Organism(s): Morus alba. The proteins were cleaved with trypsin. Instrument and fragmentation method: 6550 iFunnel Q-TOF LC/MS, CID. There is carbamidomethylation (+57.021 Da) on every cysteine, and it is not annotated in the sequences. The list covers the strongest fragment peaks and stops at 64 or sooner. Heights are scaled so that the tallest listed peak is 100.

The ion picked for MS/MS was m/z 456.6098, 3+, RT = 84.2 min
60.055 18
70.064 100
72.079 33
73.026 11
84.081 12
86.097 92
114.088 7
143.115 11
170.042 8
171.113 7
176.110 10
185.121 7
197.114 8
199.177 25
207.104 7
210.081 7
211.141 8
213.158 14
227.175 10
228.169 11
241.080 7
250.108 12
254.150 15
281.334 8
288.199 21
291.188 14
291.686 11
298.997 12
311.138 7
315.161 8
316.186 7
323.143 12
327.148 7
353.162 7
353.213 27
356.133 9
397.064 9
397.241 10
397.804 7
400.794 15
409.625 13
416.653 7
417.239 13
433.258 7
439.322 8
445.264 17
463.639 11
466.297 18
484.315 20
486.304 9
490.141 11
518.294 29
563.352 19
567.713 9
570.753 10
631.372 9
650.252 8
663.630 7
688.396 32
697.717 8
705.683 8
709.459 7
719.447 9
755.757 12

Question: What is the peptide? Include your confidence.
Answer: IIGSLPVGLTELR, probability 0.90

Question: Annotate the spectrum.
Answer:
- y2, 288.199
- y3, 417.239
- y4, 518.294
- y5, 631.372
- y5 2+, 316.186
- y6, 688.396
- b2, 227.175
- b5, 484.315
- b4-H2O, 353.213
- b5-H2O, 466.297
- b6-H2O, 563.352
- b8-H2O, 719.447
- a2, 199.177
- int IG, 171.113
- int LP, 211.141
- int PVG, 254.150
- int SLPV, 397.241
- immonium P, 70.064
- immonium V, 72.079
- immonium L/I, 86.097

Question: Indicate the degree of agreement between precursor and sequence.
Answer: Against the calculated m/z of 456.6134, the error is -7.9 ppm.

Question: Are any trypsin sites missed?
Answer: No site was missed.

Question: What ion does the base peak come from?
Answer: m/z 70.064 is due to immonium P, that is, the immonium ion of proline.